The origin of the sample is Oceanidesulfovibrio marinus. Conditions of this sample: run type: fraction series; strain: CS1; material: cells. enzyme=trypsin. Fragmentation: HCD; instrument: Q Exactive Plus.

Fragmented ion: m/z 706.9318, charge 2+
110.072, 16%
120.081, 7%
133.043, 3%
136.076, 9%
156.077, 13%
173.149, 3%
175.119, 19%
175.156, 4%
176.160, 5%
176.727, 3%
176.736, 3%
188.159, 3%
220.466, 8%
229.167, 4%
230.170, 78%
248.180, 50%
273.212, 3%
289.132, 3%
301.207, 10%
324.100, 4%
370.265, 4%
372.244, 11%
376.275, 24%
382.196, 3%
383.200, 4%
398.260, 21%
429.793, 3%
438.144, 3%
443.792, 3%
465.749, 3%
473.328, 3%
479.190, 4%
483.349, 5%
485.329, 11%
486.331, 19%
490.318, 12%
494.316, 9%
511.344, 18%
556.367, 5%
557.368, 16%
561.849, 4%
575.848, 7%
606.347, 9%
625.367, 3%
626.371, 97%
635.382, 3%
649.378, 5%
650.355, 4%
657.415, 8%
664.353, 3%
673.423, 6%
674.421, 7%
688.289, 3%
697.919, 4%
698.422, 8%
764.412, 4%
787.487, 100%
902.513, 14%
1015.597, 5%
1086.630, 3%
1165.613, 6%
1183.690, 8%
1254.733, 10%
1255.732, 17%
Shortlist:
- [TMT6plex]-PAIDPSINK[TMT6plex], 99%
PTMs: a TMT 6/10/11-plex tag on the N-terminus and a TMT 6/10/11-plex tag on K9
Molecular formula: C58[13C]8H111N13[15N]2O18
Mass error: +3.5 ppm
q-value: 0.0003
Marked peaks: 376.275 [y(1)], 490.318 [y(2)], 787.487 [y(5)], 902.513 [y(6)], 1015.597 [y(7)], 1086.630 [y(8)], 398.260 [b(2)], 511.344 [b(3)], 626.371 [b(4)], 370.265 [a(2)], 483.349 [a(3)], 697.919 [precursor-H2O 2+], 698.422 [precursor-NH3 2+], 230.170 [cleaved tag]